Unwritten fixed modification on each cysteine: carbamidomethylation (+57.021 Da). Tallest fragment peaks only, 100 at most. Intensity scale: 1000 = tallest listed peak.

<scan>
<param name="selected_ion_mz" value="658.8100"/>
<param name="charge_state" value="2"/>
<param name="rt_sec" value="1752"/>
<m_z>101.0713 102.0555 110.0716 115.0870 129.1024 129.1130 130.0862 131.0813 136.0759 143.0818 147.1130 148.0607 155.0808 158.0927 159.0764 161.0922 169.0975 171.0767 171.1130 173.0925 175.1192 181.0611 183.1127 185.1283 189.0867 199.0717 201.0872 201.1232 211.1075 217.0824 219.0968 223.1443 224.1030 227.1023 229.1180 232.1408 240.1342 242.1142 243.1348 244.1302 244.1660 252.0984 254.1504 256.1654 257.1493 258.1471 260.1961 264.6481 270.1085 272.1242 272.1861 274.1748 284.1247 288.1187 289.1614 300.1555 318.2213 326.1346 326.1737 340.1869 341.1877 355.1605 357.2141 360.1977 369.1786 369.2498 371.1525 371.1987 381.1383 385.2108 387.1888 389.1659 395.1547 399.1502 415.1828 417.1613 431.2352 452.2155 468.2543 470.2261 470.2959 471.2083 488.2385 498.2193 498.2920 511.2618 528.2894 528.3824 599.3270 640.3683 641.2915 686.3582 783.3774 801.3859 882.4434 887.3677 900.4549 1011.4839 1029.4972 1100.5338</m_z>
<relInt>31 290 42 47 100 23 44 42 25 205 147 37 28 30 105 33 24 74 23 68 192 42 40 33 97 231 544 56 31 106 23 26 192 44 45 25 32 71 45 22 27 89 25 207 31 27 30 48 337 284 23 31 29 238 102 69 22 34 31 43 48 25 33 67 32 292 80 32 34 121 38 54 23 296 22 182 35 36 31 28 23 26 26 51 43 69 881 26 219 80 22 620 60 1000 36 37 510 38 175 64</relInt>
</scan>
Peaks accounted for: a1 (102.06); AA-CO internal (115.09); R immonium (129.11); SA-CO internal (131.08); AA internal (143.08); y1-NH3 (158.09); SA internal (159.08); AP internal (169.10); AE-CO internal (173.09); y1 (175.12); a2 (189.09); b2-H2O (199.07); AE internal (201.09); EV-CO internal (201.12); EV-H2O internal (211.11); b2 (217.08); EV internal (229.12); y2 (232.14); APA internal (240.13); b3-H2O (270.11); b3 (288.12); y3 (289.16); AEV internal (300.16); y4 (360.20); SAEV internal (387.19); a4 (389.17); b4-H2O (399.15); AEVD internal (415.18); b4 (417.16); y5 (431.24); b5-H2O (498.22); y6-NH3 (511.26); y6 (528.29); y7 (599.33); y8 (686.36); y9-H2O (783.38); y9 (801.39); y10-H2O (882.44); y10 (900.45); y11-H2O (1011.48); y11 (1029.50); y12 (1100.53)
Proposed sequence: ESAEVDSAPAAGGR [0.99]
PTMs: none; Calculated monoisotopic mass: 1315.6004 Da; Intensity explained: 70%; Cleavages seen: 12 of 13; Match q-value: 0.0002

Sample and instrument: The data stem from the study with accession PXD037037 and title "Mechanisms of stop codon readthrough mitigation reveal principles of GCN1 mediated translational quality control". The study covers Caenorhabditis elegans and Homo sapiens. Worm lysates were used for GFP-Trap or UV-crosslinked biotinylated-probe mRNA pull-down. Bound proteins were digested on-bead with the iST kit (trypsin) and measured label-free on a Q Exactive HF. For digestion, trypsin was used. Instrument used: Q Exactive HF. Fragmentation used: HCD.